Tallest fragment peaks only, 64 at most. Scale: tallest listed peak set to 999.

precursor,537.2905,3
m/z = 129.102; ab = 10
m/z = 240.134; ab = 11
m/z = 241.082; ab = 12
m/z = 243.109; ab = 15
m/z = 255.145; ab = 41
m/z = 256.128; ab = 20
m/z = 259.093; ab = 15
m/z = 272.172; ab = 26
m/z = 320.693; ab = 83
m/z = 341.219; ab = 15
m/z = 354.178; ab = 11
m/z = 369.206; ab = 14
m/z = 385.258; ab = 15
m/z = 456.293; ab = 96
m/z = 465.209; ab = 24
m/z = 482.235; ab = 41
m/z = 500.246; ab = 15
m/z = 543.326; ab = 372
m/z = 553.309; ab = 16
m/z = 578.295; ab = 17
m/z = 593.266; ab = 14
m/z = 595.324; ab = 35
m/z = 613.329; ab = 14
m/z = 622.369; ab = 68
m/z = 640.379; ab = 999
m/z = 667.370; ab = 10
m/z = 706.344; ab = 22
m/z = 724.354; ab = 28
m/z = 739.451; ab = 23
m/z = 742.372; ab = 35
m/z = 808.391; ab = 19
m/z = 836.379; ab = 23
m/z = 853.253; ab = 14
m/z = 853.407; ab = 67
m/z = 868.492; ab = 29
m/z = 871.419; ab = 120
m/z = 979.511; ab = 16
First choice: EKNQLEEVPSALPR
Conf.: confident
Formula: C69H116N20O24
Calculated monoisotopic mass: 1608.8471 Da
Bond coverage: 9 of 13
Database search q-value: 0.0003
Peptide ends: one end was not made by the enzyme
Order not shown by the fragments: E1-Q4, P13-R14
Marked peaks:
272.172,y2
385.258,y3
456.293,y4
543.326,y5
640.379,y6
320.693,y6 2+
739.451,y7
868.492,y8
500.246,b4
613.329,b5
742.372,b6
871.419,b7
255.145,y2-NH3
622.369,y6-H2O
979.511,y9-H2O
240.134,b2-H2O
354.178,b3-H2O
482.235,b4-H2O
595.324,b5-H2O
724.354,b6-H2O
853.407,b7-H2O
241.082,internal-EE-H2O
243.109,internal-NQ
256.128,internal-PSA
259.093,internal-EE

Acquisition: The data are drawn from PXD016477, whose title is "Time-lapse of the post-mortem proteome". The material is from Mus musculus. Dentaries cleaned, crushed, HCl-demineralised; pellet resuspended in ammonium bicarbonate/DTT/urea, trypsin digested; nano-LC C18 120 min gradient on Q Exactive, DDA top-10, label-free spectral counting. Experimental condition: strain: CBB6F1; material: mandible (dentary); genotype: wild type; treatment: post-mortem at 21 °C; time: 24 h post-mortem. The enzyme used for digestion was trypsin. Note that the instrument was Q Exactive.